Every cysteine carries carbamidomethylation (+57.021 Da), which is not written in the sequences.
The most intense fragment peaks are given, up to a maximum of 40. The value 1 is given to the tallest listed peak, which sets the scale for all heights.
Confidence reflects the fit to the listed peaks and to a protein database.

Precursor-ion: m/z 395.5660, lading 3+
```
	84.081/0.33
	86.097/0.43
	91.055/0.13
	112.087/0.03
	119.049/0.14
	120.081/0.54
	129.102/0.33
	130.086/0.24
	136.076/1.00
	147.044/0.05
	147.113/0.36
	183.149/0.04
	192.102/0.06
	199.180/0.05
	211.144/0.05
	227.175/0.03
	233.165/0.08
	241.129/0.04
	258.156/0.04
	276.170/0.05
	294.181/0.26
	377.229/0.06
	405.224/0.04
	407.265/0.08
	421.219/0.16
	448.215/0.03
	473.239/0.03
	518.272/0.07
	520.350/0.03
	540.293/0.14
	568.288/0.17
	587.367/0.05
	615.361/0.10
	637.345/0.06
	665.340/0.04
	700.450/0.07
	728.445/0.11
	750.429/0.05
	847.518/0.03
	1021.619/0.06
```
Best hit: YTRFPLLFK - 99%
Modified residues: none
Monoisotopic mass: 1183.6754 Da
Precursor error: +0.7 ppm
Intensity explained: 81%
Protein: Mediator of RNA polymerase II transcription subunit 14 (PF3D7_0709300, Q8IBZ6)
Residues: 136-144
Organism: Plasmodium falciparum
Neutral mass: 1183.676 Da
Residues whose order the peaks leave open: T2-R3
What each peak is: Imm-K-NH3 at 84.081, Imm-L/I at 86.097, Imm-R-NH3 at 112.087, Imm-F at 120.081, y1-H2O at 129.102, y1-NH3 at 130.086, Imm-Y at 136.076, y1 at 147.113, internal PL-CO at 183.149, internal LL-CO at 199.180, internal PL at 211.144, internal LL at 227.175, internal TR at 258.156, y2-H2O at 276.170, y2 at 294.181, internal TRF at 405.224, y3 at 407.265, b3 at 421.219, y4 at 520.350, a4 at 540.293, b4 at 568.288, a5 at 637.345, b5 at 665.340, y8 at 1021.619

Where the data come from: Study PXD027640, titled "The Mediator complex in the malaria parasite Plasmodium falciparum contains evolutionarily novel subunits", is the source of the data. Sampled organism(s): Plasmodium falciparum 3D7. Enzyme used for proteolysis: trypsin. The measurements were made on Q Exactive.